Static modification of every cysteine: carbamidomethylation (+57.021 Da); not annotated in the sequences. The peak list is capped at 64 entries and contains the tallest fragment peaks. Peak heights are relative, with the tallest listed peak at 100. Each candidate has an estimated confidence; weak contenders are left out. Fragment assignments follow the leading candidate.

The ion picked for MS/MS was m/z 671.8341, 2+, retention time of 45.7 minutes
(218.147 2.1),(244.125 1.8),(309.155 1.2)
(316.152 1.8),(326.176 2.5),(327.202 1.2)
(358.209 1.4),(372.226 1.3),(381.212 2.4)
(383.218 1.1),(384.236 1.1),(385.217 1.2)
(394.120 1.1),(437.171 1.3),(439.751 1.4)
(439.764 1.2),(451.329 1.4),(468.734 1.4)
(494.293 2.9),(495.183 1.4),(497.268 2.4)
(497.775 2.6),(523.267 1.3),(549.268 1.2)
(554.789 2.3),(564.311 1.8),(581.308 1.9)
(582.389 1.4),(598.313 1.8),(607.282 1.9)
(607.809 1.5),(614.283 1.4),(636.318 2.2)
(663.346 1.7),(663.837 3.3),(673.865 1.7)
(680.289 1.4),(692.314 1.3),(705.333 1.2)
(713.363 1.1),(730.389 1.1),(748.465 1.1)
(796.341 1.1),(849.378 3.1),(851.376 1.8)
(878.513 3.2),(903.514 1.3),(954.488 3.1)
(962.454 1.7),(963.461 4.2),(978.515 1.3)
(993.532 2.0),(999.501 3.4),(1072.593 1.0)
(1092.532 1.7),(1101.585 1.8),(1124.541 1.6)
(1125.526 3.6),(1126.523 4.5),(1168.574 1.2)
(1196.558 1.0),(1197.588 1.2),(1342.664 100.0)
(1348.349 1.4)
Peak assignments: 218.147 (y2), 381.212 (y3), 383.218 (y6^2), 439.764 (y7^2), 494.293 (y4), 497.268 (y8^2), 497.775 (y8^2 iso1), 554.789 (y9^2), 636.318 (y10^2), 849.378 (b7), 878.513 (y7), 962.454 (b8), 993.532 (y8), 1125.526 (b9), 1126.523 (b9 iso1), 1196.558 (b10), 1342.664 (precursor)
Assignment: AYDDIRDLYAK
Conf.: highly likely, 90%
Next best: none found
PTMs: none
Calculated mass: 1341.6565 Da
Mass error: -2.1 ppm
Matched intensity: 65%
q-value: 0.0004
Order taken from the database: R6-D7

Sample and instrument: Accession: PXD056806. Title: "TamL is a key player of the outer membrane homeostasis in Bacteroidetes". Organism(s): Flavobacterium johnsoniae. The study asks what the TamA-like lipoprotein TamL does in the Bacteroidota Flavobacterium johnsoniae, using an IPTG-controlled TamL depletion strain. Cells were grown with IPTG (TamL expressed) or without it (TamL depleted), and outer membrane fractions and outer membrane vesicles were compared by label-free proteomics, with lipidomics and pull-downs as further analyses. Recorded for this sample: medium: CYE medium. The digestion used trypsin. Tandem mass spectra were obtained on timsTOF Pro.